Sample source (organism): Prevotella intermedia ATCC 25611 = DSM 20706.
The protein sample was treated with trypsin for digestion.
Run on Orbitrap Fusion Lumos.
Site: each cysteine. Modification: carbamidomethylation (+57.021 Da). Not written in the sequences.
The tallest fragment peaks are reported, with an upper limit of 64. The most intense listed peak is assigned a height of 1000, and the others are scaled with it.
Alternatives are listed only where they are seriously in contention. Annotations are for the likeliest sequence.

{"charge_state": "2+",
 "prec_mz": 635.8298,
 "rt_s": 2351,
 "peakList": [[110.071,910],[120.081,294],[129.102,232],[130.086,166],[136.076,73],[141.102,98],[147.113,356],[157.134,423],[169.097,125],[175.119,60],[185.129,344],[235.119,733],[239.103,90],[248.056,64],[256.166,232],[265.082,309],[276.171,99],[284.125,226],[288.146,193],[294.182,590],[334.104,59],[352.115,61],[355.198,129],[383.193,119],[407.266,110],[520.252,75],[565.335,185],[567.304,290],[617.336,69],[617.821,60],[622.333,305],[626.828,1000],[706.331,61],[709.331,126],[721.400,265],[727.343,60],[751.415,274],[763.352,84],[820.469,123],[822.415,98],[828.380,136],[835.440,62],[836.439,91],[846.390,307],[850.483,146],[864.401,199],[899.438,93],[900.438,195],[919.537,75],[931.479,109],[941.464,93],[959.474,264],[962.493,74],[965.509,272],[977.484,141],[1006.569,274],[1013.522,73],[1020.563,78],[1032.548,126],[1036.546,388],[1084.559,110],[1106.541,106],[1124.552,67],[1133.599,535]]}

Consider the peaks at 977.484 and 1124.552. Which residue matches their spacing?
The spacing comes out at 147.068. That corresponds to phenylalanine (F), residue mass 147.068.

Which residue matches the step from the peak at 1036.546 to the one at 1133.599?
The gap equals 97.053 and corresponds to proline (P), which has a residue mass of 97.053.

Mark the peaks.
110.071 immonium H, 120.081 immonium F, 129.102 y1-18, 130.086 y1-17, 141.102 internal PA-28, 147.113 y1, 169.097 internal PA, 235.119 b2, 276.171 y2-18, 284.125 internal PAD, 288.146 b3-18, 294.182 y2, 383.193 internal PADV, 407.266 y3, 520.252 b5, 565.335 y5, 567.304 y10^2, 626.828 prec-18^2, 706.331 b6, 751.415 y6, 763.352 b7, 846.390 b8-18, 850.483 y7, 864.401 b8, 959.474 b9-18, 965.509 y8, 977.484 b9, 1036.546 y9, 1106.541 b10-18, 1124.552 b10, 1133.599 y10

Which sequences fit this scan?
HPADVWGTIFK 99%